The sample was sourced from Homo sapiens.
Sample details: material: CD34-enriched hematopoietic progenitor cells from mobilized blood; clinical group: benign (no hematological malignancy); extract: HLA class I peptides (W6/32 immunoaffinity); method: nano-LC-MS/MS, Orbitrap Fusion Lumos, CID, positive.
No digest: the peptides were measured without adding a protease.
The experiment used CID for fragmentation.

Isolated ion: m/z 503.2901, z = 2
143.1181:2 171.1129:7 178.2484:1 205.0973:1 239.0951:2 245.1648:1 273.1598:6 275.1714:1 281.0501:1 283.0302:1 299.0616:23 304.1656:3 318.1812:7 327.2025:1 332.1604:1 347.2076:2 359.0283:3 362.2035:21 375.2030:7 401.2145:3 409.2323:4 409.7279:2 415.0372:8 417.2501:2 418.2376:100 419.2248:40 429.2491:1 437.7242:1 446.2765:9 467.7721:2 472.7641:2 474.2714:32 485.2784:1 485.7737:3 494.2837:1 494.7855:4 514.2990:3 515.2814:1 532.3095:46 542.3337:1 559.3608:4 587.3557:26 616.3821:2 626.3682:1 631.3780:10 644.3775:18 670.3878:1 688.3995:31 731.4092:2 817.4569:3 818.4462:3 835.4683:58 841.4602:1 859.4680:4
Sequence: AVFGVIGSQK (prob. 99%)
Modified residues: none; Elemental formula: C46H76N12O13; Calculated monoisotopic mass: 1004.5655 Da; Intensity explained: 88%; Bond coverage: 9 of 9; From protein: WD repeat-containing protein 3 (WDR3, Q9UNX4); Location: 14-23; Taxon: Homo sapiens; Observed mass: 1004.566 Da; Stretches of unproven order: none
Fragment ions: 418.2376 -> y8^2, 835.4683 -> y8, 532.3095 -> y5, 419.2248 -> y4, 474.2714 -> b5, 688.3995 -> y7, 587.3557 -> b6, 362.2035 -> y3, 644.3775 -> b7, 631.3780 -> y6, 446.2765 -> a5, 375.2030 -> b4, 171.1129 -> b2, 318.1812 -> b3, 859.4680 -> b9, 559.3608 -> a6, 409.2323 -> y8-H2O^2, 514.2990 -> y5-H2O, 401.2145 -> y4-H2O, 818.4462 -> y8-NH3, 304.1656 -> int VFG, 817.4569 -> y8-H2O, 409.7279 -> y8-NH3^2, 417.2501 -> int FGVI, 143.1181 -> a2, 347.2076 -> a4, 731.4092 -> b8, 467.7721 -> y9^2, 616.3821 -> a7, 205.0973 -> int FG, 515.2814 -> y5-NH3, 494.2837 -> parent-H2O^2, 841.4602 -> b9-H2O, 275.1714 -> y2, 670.3878 -> y7-H2O, 327.2025 -> int GVIG, 626.3682 -> b7-H2O